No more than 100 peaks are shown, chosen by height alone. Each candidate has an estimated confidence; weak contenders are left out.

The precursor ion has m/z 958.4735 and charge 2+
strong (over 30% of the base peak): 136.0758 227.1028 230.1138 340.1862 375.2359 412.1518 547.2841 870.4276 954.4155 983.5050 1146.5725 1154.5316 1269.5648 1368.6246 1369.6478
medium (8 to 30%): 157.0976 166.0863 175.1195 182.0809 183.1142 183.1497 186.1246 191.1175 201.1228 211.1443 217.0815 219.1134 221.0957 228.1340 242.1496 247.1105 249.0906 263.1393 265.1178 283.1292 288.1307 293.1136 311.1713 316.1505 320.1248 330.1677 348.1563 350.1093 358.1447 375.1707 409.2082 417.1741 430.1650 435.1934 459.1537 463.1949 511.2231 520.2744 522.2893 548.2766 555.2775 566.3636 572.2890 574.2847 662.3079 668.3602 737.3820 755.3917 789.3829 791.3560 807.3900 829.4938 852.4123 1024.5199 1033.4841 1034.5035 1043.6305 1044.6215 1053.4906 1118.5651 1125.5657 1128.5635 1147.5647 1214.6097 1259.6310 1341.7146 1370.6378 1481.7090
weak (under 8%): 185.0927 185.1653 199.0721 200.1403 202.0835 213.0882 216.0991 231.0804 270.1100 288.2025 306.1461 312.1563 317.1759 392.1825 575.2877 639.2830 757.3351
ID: IPELSQSLDYIQVM(ox)TY
Estimated probability: 0.98
Modifications: oxidation on M14
Chemical formula: C86H134N18O29S
Calculated mass: 1914.9285 Da
Mass error: +2.1 ppm
Cleavages seen: 9 of 15
Order not shown by the fragments: I1-P2, L4-Q6, L8-D9, I11-V13
Peaks accounted for:
imm(Y): 136.0758
y1: 182.0809
a2: 183.1497
b2: 211.1443
y2-18: 265.1178
y2: 283.1292
internal ELS-18: 312.1563
internal SLD: 316.1505
internal ELS: 330.1677
b3: 340.1862
internal VM(ox)T: 348.1563
internal QVM(ox): 375.1707
internal LDY: 392.1825
y3-18: 412.1518
y3: 430.1650
y4-18: 511.2231
b5-18: 522.2893
internal PELSQ: 555.2775
y5-18: 639.2830
b6: 668.3602
b7-18: 737.3820
b7: 755.3917
b9: 983.5050
a10: 1118.5651
b10-18: 1128.5635
b10: 1146.5725

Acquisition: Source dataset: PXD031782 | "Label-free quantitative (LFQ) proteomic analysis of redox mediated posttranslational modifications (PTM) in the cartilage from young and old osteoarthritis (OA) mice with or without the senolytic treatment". The origin of the sample is Mus musculus. Conditions of this sample: strain: C57BL/6; material: knee joint cartilage; health: osteoarthritis (anterior cruciate ligament transection). The protease here was trypsin. Acquisition was done on Q Exactive HF.